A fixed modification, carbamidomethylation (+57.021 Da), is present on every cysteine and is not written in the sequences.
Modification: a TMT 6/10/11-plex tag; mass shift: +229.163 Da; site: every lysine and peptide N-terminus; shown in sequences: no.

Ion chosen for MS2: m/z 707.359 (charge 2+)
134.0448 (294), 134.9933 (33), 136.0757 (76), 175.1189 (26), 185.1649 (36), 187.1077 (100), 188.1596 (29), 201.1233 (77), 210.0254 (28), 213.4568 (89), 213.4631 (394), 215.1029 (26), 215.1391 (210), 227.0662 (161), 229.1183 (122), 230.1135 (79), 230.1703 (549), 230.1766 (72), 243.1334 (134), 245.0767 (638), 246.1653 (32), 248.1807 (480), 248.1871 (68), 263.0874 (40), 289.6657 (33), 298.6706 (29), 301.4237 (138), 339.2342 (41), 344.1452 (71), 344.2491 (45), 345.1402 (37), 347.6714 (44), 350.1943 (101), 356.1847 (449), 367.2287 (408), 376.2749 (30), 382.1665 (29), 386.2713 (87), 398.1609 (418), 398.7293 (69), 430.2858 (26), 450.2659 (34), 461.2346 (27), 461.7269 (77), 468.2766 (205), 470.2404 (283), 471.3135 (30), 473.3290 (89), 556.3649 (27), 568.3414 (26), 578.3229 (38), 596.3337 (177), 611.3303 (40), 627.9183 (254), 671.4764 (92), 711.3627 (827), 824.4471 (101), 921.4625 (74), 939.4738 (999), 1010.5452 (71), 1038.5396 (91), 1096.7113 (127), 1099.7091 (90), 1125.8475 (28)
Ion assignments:
* 134.0448 = y1
* 263.0874 = y2
* 367.2287 = b1
* 468.2766 = b2
* 596.3337 = b3
* 711.3627 = b4
* 824.4471 = b5
* 939.4738 = b6
* 470.2404 = b6^2
* 1038.5396 = b7
* 245.0767 = y2-18
* 450.2659 = b2-18
* 578.3229 = b3-18
* 921.4625 = b6-18
* 461.2346 = b6-18^2
* 461.7269 = b6-17^2
* 339.2342 = a1
* 568.3414 = a3
* 1010.5452 = a7
* 187.1077 = DV-28 internal
* 201.1233 = DI-28 internal
* 215.1029 = DV internal
* 215.1391 = IE-28 internal
* 229.1183 = DI internal
* 230.1135 = TQ internal
* 243.1334 = IE internal
* 344.1452 = DID internal
* 345.1402 = TQD internal
* 230.1703 = whole tag
Proposed peptides:
1. HTQDIDVIED: 0.99
Mods: only the fixed ones; Cleavages seen: 9 of 9; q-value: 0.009; Protein match: Endonuclease domain-containing 1 protein (Endod1, Q8C522); Location: 239-248; Protein's organism: Mus musculus; Precursor neutral mass: 1412.703 Da; Peptide ends: one end was not made by the enzyme; Order not fixed by the main ion series: none

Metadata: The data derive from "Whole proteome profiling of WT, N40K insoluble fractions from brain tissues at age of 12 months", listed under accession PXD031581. The sample is from Mus musculus. Sample details: run type: fraction series; material: hippocampus; time: 12 months of age; extract: RIPA-insoluble fraction (8 M urea, 2% SDS); tmt mix: wild type and N40K transgenic; fraction: 28. Protease used: trypsin. Fragmentation by HCD; spectra measured on Q Exactive HF.